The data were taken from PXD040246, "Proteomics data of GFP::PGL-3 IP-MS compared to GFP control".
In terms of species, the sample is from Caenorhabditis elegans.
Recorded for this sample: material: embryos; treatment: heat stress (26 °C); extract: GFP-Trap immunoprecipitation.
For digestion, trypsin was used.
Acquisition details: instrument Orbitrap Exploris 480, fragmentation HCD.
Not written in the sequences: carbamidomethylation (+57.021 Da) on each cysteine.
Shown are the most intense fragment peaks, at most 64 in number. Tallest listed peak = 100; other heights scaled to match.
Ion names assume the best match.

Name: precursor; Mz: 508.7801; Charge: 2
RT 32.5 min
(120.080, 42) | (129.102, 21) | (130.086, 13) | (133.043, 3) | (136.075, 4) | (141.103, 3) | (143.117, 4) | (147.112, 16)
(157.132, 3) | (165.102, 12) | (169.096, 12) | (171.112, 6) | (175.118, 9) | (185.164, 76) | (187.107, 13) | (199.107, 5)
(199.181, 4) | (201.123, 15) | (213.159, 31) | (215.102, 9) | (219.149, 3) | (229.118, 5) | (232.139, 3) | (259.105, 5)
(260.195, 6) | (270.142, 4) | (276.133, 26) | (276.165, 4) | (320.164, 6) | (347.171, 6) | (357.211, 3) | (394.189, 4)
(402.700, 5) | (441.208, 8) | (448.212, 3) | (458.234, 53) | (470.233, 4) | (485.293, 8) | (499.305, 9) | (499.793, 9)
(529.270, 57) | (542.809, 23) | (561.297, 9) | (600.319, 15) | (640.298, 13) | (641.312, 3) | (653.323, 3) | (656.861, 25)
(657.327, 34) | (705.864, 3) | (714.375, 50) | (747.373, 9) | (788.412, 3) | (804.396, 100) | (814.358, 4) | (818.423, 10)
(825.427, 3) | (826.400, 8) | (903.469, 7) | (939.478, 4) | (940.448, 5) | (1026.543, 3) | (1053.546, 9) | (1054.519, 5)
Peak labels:
175.118  y1 +R
458.234  y4 +PGE
529.270  y5 +A
657.327  y6 +Q
804.396  y7 +F
402.700  y7²⁺
903.469  y8 +V
213.159  b2 +LV
441.208  y4-NH3
640.298  y6-NH3
320.164  y6-H2O²⁺
394.189  y7-NH3²⁺
185.164  a2
141.103  internal AP-CO
169.096  internal AP
276.133  internal FQ
347.171  internal FQA
120.080  imm(F)
Shortlist: {"LVFQAPGER": 0.99}
Modified residues: none | Formula: C46H73N13O13 | Error: +0.6 ppm | Matched intensity: 56% | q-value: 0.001 | Precursor neutral mass: 1015.546 Da | Residues the ladder does not order: P6-E8